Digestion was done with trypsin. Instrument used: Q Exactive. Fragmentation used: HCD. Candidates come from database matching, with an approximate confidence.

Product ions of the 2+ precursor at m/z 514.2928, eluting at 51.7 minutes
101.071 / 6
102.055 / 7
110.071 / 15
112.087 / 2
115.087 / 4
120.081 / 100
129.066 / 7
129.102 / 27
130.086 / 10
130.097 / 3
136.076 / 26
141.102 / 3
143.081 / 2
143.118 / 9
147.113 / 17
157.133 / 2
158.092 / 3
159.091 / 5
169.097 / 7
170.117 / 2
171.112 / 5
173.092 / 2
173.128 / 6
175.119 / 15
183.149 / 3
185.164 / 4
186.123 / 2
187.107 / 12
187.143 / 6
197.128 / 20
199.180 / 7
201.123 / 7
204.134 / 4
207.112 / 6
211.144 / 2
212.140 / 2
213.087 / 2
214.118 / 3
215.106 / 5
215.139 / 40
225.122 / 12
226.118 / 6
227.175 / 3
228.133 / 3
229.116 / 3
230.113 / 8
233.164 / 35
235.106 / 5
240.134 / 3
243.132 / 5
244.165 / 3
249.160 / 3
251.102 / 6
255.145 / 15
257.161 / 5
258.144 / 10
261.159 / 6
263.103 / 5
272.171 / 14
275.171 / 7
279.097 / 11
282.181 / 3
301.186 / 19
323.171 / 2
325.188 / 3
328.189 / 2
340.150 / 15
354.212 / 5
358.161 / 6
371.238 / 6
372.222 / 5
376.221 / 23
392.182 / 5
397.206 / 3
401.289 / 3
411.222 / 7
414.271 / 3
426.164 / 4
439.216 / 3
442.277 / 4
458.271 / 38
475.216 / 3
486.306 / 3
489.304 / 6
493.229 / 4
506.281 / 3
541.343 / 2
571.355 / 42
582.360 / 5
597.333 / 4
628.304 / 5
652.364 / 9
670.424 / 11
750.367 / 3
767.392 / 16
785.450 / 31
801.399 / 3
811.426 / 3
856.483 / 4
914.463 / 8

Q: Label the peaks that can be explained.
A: y1 +R = 175.119 | y2 +P = 272.171 | y3 +V = 371.238 | y4 +S = 458.271 | y5 +I = 571.355 | y6 +V = 670.424 | y7 +D = 785.450 | b2 +EI = 243.132 | b3 +D = 358.161 | y1-NH3 = 158.092 | y2-NH3 = 255.145 | y3-NH3 = 354.212 | b2-H2O = 225.122 | b3-H2O = 340.150 | b4-H2O = 439.216 | a1 = 102.055 | a2 = 215.139 | IDV internal = 328.189 | immonium R-NH3 = 112.087

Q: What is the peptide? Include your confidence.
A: EIDVISVPR
Confidence: high, 99%

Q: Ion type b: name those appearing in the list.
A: b2 and b3.

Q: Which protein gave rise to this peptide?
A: Kinesin-like protein Klp10A (Klp10A, Q960Z0), residues 297 to 305.